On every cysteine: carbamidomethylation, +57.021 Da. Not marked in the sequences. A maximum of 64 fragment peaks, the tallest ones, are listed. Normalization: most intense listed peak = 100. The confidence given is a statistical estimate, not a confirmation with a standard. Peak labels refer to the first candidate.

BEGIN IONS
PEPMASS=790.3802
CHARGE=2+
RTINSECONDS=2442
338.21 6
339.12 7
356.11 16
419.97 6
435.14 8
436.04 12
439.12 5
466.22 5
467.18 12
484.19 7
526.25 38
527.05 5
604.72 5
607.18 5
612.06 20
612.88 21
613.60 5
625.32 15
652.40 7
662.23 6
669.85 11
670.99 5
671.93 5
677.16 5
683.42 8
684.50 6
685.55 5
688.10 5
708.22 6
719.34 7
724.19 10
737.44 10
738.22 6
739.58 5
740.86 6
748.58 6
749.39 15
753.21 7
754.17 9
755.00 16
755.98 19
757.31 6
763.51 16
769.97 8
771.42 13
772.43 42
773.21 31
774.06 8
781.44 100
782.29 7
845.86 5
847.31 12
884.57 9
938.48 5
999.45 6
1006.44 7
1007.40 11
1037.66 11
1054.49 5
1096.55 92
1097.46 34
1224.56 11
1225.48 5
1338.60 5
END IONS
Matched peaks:
439.12,y3
526.25,y4
625.32,y5
884.57,y7
999.45,y8
1096.55,y9
1224.56,y10
612.88,y10++
1338.60,y11
669.85,y11++
356.11,b3
484.19,b4
1054.49,b9
339.12,b3-NH3
466.22,b4-H2O
467.18,b4-NH3
938.48,b8-NH3
781.44,precursor-H2O++
1097.46,y9 M+1
Putative IDs:
#1 QLNQPDCVVSTYR (confident, 99%)
PTMs: only the fixed ones; Matched intensity: 49%; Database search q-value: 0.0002; Measured neutral mass: 1578.746 Da; Residues the ladder does not order: Q1-L2, C7-V8, T11-R13

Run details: The digestion used trypsin. Fragment ions were generated by CID. Low-resolution MS/MS; allow 0.5 m/z on fragment masses.